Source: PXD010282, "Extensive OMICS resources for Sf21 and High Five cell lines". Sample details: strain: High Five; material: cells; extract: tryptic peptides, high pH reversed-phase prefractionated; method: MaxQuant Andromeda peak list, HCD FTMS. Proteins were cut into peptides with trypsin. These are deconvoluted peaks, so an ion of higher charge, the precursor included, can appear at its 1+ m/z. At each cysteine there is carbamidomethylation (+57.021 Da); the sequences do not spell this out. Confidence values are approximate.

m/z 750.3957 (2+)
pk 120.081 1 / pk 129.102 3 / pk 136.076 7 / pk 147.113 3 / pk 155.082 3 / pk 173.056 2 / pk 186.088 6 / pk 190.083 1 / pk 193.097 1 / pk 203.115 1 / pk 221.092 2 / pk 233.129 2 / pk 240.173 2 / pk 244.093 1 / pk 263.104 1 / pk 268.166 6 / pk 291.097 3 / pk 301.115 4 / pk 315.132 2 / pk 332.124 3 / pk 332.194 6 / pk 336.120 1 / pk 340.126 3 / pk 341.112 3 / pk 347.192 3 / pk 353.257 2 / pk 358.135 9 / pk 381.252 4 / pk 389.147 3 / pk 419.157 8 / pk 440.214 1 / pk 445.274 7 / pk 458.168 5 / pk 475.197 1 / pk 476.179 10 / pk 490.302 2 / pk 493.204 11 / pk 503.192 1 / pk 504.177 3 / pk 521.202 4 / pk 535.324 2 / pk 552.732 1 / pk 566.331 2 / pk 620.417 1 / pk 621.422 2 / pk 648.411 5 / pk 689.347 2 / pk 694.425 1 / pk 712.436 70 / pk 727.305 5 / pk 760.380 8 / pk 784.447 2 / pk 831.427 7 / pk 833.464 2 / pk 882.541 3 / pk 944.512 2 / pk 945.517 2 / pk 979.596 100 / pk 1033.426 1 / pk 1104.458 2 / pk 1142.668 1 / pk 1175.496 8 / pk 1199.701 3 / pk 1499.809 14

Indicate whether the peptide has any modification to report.
No, none.

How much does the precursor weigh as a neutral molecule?
With 1.00728 as the proton mass, (m/z − 1.00728) × 2 = 1498.777 Da.

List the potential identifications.
* GDQGYPGIPGLIGQK - confident

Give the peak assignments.
979.596: y10 | 712.436: y7 | 493.204: a5 | 358.135: b4 | 445.274: y4 | 136.076: immonium Y | 268.166: internal PGI | 186.088: internal QG | 332.194: y3 | 381.252: internal IPGL | 521.202: b5 | 301.115: b3 | 129.102: y1-H2O | 155.082: internal PG | 504.177: b5-NH3 | 147.113: y1 | 882.541: y9 | 341.112: b4-NH3 | 340.126: b4-H2O | 566.331: internal PGLIGQ | 535.324: internal PGIPGL | 221.092: internal GY | 173.056: b2 | 490.302: y10^2+ | 193.097: internal GY-CO | 244.093: internal DQ | 1142.668: y11 | 503.192: b5-H2O

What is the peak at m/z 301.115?
m/z 301.115 is identified as b3, representing the first 3 residues (GDQ), charge 1+.

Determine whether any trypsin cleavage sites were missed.
None were missed.

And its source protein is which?
Collagen alpha-1(IV) chain (LOC113501210, A0A7E5WBL6, Trichoplusia ni), residues 1452 to 1466.